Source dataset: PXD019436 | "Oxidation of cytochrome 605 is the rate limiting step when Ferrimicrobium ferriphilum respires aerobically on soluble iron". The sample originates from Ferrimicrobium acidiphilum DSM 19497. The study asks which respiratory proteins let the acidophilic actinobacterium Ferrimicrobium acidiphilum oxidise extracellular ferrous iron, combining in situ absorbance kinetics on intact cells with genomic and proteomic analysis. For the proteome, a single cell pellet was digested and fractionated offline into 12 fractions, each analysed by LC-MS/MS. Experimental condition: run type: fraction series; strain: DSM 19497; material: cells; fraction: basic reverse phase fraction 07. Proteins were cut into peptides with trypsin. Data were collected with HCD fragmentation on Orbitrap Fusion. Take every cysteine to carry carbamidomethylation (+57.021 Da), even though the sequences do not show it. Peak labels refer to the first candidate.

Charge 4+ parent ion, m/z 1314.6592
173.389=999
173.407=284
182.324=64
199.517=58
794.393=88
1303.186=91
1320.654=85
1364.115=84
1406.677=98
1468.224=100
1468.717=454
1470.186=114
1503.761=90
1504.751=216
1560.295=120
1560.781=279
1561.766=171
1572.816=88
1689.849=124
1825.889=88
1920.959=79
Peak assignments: nothing assigned
Call: unknown
Measured neutral mass: 5254.608 Da